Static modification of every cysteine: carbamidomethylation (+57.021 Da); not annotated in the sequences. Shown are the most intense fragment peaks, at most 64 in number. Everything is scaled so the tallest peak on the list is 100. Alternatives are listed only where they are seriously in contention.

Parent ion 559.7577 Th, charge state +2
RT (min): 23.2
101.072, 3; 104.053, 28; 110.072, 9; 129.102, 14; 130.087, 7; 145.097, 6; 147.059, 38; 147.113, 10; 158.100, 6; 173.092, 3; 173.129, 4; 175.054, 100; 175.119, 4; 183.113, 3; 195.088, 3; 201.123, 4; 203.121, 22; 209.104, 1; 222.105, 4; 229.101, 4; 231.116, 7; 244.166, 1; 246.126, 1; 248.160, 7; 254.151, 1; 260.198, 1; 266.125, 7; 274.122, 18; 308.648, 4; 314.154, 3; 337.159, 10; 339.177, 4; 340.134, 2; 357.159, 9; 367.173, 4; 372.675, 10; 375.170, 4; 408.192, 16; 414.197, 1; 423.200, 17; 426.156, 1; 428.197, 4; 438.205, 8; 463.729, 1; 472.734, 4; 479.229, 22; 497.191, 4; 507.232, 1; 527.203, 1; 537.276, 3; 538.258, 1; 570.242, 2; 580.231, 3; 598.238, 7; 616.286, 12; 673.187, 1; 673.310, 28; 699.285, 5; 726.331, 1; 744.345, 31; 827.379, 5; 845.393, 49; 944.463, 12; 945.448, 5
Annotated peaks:
m/z 147.113: y1
m/z 248.160: y2
m/z 408.192: y3
m/z 479.229: y4
m/z 616.286: y5
m/z 308.648: y5 2+
m/z 673.310: y6
m/z 337.159: y6 2+
m/z 744.345: y7
m/z 372.675: y7 2+
m/z 845.393: y8
m/z 423.200: y8 2+
m/z 944.463: y9
m/z 472.734: y9 2+
m/z 175.054: b1
m/z 274.122: b2
m/z 375.170: b3
m/z 129.102: y1-H2O
m/z 130.087: y1-NH3
m/z 726.331: y7-H2O
m/z 827.379: y8-H2O
m/z 414.197: y8-H2O 2+
m/z 463.729: y9-H2O 2+
m/z 357.159: b3-H2O
m/z 428.197: b4-H2O
m/z 147.059: a1
m/z 246.126: a2
m/z 145.097: int TA-CO
m/z 173.092: int TA
m/z 173.129: int VT-CO
m/z 183.113: int VT-H2O
m/z 195.088: int GH
m/z 201.123: int VT
m/z 209.104: int HA
m/z 266.125: int AGH
m/z 367.173: int TAGH
m/z 426.156: int GHAC
m/z 104.053: imm M
m/z 110.072: imm H
Candidate: [+43.0058]-MVTAGHACTK, 99%
Calculated mass: 1117.5008 Da
Organism: Homo sapiens

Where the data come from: The sample is from Homo sapiens. Conditions of this sample: material: liver tissue; method: LC-MS/MS, Q Exactive HF. Fragmentation method: HCD.